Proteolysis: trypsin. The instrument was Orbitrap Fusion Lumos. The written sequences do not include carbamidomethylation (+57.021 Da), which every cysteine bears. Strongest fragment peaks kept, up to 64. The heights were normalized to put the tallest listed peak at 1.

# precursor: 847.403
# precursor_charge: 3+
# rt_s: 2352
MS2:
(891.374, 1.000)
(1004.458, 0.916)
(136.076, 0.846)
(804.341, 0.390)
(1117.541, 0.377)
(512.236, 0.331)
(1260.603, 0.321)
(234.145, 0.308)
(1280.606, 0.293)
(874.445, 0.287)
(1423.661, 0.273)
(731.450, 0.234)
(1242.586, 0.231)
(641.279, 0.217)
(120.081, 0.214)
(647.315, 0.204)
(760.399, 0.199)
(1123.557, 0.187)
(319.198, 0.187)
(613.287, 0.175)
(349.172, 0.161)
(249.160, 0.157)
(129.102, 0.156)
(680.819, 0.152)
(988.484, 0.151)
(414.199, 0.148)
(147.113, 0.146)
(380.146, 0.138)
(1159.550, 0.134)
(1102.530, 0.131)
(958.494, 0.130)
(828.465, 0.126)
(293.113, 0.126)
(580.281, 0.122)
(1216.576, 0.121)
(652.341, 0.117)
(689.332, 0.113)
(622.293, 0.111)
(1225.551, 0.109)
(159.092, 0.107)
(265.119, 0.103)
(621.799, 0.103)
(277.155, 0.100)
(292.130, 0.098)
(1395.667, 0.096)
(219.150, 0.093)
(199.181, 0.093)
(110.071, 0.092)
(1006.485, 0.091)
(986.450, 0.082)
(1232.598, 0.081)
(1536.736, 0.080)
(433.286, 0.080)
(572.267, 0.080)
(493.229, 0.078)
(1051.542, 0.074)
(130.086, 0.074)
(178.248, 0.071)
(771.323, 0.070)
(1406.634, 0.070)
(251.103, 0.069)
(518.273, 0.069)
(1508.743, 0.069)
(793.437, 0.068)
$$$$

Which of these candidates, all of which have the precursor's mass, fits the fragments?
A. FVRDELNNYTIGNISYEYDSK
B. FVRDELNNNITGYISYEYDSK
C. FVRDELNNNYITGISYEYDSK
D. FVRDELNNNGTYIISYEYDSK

The answer is D. For the b and y ions, the match counts are 14 for A, 15 for B, 15 for C and 21 for D.

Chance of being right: 99%
Identified fragments:
ion	m/z
y1	147.113
y2	234.145
y3	349.172
y4	512.236
y5	641.279
y6	804.341
y7	891.374
y8	1004.458
y9	1117.541
y10	1280.606
b4	518.273
b5	647.315
b6	760.399
b7	874.445
b8	988.484
b9	1102.530
b10	1159.550
b10 2+	580.281
b11	1260.603
b12	1423.661
b13	1536.736
y1-H2O	129.102
y1-NH3	130.086
y8-H2O	986.450
b11-H2O	1242.586
b11-H2O 2+	621.799
b11-NH3 2+	622.293
b12-NH3	1406.634
a2	219.150
a11	1232.598
a12	1395.667
a13	1508.743
YI-CO internal	249.160
SY internal	251.103
TY internal	265.119
YI internal	277.155
YE internal	293.113
SYE internal	380.146
ISYE internal	493.229
immonium F	120.081
immonium Y	136.076